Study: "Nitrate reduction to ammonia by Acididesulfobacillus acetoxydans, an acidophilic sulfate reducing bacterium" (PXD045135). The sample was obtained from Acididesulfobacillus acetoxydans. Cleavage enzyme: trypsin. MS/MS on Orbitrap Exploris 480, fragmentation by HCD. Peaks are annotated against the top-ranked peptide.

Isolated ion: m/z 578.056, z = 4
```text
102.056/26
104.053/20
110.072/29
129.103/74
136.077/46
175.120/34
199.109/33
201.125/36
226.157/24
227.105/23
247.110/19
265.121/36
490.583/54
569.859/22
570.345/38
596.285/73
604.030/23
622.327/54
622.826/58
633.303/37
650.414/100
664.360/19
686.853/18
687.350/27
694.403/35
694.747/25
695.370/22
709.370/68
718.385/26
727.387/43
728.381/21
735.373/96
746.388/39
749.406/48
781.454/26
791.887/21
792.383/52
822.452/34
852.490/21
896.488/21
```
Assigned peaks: 175.120 [y1 +R], 650.414 [y5], 781.454 [y6 +M], 852.490 [y7 +A], 622.327 [y11 2+], 686.853 [y12 2+ +E], 735.373 [y13 2+ +P], 490.583 [y13 3+], 727.387 [b6], 596.285 [b5-H2O], 709.370 [b6-H2O], 822.452 [b7-H2O], 102.056 [a1], 265.121 [a2], 199.109 [internal PE-CO], 226.157 [internal PK], 227.105 [internal PE], 104.053 [imm M], 110.072 [imm H], 136.077 [imm Y], 622.826 [y11 2+ iso1], 687.350 [y12 2+ iso1]
Interpretation: EYLAHLIPEGGYNAMPKLHR 0.90
PTMs: none | Formula: C105H161N29O28S | Matched intensity: 62% | Species: Acididesulfobacillus acetoxydans | Measured neutral mass: 2308.195 Da | Order not shown by the fragments: E1-L6, G10-N13, P16-H19